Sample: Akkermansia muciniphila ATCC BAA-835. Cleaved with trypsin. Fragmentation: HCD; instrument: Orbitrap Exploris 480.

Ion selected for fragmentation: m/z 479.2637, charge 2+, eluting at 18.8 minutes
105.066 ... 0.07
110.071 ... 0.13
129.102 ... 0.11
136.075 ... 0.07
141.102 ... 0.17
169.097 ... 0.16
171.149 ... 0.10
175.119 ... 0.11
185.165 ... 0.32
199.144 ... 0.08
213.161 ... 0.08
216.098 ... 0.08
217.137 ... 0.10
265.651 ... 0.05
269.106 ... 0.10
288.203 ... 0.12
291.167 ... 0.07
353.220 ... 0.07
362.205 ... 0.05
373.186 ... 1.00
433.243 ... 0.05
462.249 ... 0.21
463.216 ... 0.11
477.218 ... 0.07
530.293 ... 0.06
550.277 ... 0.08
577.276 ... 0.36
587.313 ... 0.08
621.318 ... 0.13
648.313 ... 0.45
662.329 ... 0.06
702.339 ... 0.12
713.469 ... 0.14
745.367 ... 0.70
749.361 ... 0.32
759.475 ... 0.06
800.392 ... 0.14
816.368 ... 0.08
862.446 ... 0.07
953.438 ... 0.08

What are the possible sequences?
LVPADGMVR 0.99

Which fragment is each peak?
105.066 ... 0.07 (?)
110.071 ... 0.13 (?)
129.102 ... 0.11 (?)
136.075 ... 0.07 (?)
141.102 ... 0.17 (internal-PA-CO)
169.097 ... 0.16 (internal-PA)
171.149 ... 0.10 (?)
175.119 ... 0.11 (y1)
185.165 ... 0.32 (a2)
199.144 ... 0.08 (?)
213.161 ... 0.08 (b2)
216.098 ... 0.08 (?)
217.137 ... 0.10 (?)
265.651 ... 0.05 (?)
269.106 ... 0.10 (?)
288.203 ... 0.12 (?)
291.167 ... 0.07 (?)
353.220 ... 0.07 (?)
362.205 ... 0.05 (?)
373.186 ... 1.00 (y7 2+)
433.243 ... 0.05 (?)
462.249 ... 0.21 (y4)
463.216 ... 0.11 (?)
477.218 ... 0.07 (?)
530.293 ... 0.06 (?)
550.277 ... 0.08 (?)
577.276 ... 0.36 (y5)
587.313 ... 0.08 (?)
621.318 ... 0.13 (?)
648.313 ... 0.45 (y6)
662.329 ... 0.06 (?)
702.339 ... 0.12 (?)
713.469 ... 0.14 (?)
745.367 ... 0.70 (y7)
749.361 ... 0.32 (?)
759.475 ... 0.06 (?)
800.392 ... 0.14 (?)
816.368 ... 0.08 (?)
862.446 ... 0.07 (?)
953.438 ... 0.08 (?)
Looks chimeric with: MHPAIAIDGPAASGK, charge 3, m/z 479.25; its peaks: 269.106 = b2, 291.167 = y3, 362.205 = y4, 433.243 = y5, 530.293 = y6, 550.277 = b5, 587.313 = y7, 621.318 = b6, 702.339 = y8